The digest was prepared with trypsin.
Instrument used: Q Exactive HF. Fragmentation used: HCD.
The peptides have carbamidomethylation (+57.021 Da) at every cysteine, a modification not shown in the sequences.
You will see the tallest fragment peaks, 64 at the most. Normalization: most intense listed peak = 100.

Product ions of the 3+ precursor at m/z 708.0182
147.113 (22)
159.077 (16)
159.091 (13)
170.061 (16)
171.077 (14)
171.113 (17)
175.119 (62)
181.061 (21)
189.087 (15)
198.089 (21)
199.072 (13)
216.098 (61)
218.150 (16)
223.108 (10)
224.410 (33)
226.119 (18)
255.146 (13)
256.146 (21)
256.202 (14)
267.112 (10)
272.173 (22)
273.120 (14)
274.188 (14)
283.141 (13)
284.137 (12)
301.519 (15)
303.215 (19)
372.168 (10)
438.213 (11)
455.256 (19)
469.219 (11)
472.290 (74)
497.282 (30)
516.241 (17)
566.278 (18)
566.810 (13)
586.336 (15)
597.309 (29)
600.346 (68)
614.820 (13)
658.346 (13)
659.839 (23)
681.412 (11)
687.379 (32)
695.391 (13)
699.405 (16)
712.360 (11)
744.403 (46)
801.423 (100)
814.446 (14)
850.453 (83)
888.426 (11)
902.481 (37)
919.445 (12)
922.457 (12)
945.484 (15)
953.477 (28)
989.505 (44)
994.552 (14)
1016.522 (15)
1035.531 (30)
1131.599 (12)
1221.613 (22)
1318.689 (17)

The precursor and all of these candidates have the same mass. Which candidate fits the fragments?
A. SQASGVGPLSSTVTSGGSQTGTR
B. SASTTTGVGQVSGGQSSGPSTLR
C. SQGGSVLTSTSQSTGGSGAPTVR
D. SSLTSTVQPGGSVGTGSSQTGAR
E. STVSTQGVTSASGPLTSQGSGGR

Best fit: C
How many b and y ions does each candidate match? 2 for A, 3 for B, 12 for C, 1 for D and 3 for E.

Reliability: 99%
What each peak is:
ion	m/z
int TG	159.077
int TS-H2O	171.077
y(1)	175.119
int TS	189.087
b(2)-H2O	198.089
b(2)-NH3	199.072
b(2)	216.098
int GAP	226.119
b(3)	273.120
y(2)	274.188
y(4)	472.290
b(6)	516.241
y(6)	600.346
y(7)	687.379
b(8)-H2O	712.360
y(8)	744.403
y(9)	801.423
y(10)	902.481
y(11)	989.505